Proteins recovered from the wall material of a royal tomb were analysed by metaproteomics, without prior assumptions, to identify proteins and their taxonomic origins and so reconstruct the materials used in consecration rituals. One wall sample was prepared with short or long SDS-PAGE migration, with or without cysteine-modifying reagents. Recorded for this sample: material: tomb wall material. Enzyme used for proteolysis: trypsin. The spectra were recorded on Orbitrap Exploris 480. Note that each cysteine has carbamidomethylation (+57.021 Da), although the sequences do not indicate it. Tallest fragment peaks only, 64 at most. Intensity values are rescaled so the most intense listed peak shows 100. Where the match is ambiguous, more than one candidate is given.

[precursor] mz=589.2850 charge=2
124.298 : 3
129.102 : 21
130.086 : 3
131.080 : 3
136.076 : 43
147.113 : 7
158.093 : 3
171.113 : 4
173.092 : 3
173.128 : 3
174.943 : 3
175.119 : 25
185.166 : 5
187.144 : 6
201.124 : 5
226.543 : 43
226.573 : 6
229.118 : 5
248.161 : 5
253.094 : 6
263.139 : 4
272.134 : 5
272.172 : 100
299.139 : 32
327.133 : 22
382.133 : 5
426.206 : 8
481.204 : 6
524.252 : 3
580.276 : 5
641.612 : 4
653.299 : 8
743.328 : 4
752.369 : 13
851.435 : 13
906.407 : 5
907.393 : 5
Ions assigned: 175.119: y1 +R, 272.172: y2 +P, 524.252: y4 +HD, 653.299: y5 +E, 752.369: y6 +V, 851.435: y7 +V, 327.133: b2 +YY, 426.206: b3 +V, 906.407: b7, 158.093: y1-NH3, 299.139: a2, 580.276: precursor-H2O²⁺, 201.124: internal VE-CO, 229.118: internal VE, 253.094: internal HD, 263.139: internal YV, 382.133: internal EHD, 481.204: internal VEHD, 136.076: imm(Y)
Proposed peptide: YYVVEHDPR
Confidence in the match: 99%
Also possible: n/a
PTMs: none | Chemical formula: C54H76N14O16 | Backbone bonds with an ion: 6 of 8 | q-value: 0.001 | Order not fixed by the main ion series: H6-D7